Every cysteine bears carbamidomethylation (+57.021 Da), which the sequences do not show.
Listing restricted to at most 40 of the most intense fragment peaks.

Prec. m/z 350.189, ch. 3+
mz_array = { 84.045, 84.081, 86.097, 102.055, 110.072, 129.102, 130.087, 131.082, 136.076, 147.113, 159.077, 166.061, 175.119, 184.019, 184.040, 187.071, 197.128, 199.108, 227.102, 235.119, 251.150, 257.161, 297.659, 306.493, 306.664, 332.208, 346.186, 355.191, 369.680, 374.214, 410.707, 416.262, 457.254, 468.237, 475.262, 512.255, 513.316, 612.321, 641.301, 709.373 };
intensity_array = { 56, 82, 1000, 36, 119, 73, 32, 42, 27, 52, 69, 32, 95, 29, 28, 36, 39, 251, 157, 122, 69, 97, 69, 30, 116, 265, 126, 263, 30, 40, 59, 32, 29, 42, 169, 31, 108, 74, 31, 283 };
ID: IPEPHTQAR
Chance of being right: 99%
Mods: none | Elemental formula: C45H73N15O14 | Calculated mass: 1047.5461 Da | Bond coverage: 6 of 8 | Protein's organism: Homo sapiens | Neutral mass: 1047.545 Da | Residues the ladder does not order: P2-E3, Q7-A8
Fragment annotation: [(84.045, "imm(E-H2O)"), (86.097, "imm(L/I)"), (102.055, "imm(E)"), (110.072, "imm(H)"), (175.119, "y1"), (199.108, "internal PE-CO"), (227.102, "internal PE"), (235.119, "internal PH"), (297.659, "y5-H2O²⁺"), (306.664, "y5²⁺"), (346.186, "y6-H2O²⁺"), (355.191, "y6²⁺"), (374.214, "y3"), (410.707, "y7-H2O²⁺"), (457.254, "y4-H2O"), (468.237, "y8²⁺"), (475.262, "y4"), (612.321, "y5"), (709.373, "y6")]

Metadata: The sample under study is from Homo sapiens. Sample details: material: high-grade serous ovarian tumour tissue; clinical group: high-grade serous ovarian cancer. Digestion protease: trypsin. Fragmentation = HCD.